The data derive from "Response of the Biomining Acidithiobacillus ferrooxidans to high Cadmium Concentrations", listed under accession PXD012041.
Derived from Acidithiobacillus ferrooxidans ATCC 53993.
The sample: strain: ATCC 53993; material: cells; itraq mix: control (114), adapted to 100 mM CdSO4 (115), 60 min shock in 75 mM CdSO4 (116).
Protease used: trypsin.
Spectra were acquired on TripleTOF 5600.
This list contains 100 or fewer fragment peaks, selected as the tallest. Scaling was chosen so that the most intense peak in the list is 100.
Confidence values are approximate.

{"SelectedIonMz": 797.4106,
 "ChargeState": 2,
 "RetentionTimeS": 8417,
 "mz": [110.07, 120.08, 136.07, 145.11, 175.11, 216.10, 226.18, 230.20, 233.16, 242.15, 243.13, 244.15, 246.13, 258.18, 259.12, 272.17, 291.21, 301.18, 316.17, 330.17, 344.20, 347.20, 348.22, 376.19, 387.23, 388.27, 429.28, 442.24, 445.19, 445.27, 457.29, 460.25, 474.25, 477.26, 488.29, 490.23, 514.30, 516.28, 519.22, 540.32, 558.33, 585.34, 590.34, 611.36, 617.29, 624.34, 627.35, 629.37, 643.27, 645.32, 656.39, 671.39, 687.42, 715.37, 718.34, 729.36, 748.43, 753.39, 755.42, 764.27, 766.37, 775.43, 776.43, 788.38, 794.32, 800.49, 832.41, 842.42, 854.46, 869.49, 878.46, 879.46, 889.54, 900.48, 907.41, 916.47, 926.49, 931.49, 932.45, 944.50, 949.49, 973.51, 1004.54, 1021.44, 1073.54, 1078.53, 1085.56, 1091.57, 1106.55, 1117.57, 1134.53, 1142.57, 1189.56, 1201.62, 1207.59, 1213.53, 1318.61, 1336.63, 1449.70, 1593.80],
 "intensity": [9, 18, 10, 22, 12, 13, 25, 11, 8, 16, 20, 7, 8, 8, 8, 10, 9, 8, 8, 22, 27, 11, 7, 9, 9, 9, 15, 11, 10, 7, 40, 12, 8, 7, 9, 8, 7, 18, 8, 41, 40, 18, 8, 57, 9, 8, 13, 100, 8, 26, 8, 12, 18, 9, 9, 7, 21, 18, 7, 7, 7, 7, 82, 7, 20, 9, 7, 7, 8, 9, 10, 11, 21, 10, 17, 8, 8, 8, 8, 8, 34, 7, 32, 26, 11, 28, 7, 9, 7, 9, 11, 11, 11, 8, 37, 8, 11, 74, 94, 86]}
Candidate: (itraq4)-IEEEC(mmts)INILATR [very strong]
Mods: an iTRAQ 4-plex tag on the N-terminus and methylthio (MMTS) blocking on C5; Calculated mass: 1592.8024 Da; Mass error: +2.7 ppm; Share of listed intensity explained: 24%; Backbone bonds with an ion: 9 of 11; Observed mass: 1592.807 Da; Order taken from the database: A10-R12
What each peak is: 145.11 (cleaved tag); 230.20 (a(1)+); 347.20 (y(3)+); 387.23 (b(2)+); 488.29 (a(3)+); 516.28 (b(3)+); 645.32 (b(4)+); 687.42 (y(6)+); 794.32 (b(5)+); 800.49 (y(7)+); 907.41 (b(6)+); 931.49 (y(8)-H2O+); 932.45 (y(8)-NH3+); 949.49 (y(8)+); 1021.44 (b(7)+); 1078.53 (y(9)+); 1134.53 (b(8)+); 1189.56 (y(10)-H2O+); 1207.59 (y(10)+); 1318.61 (y(11)-H2O+); 1336.63 (y(11)+)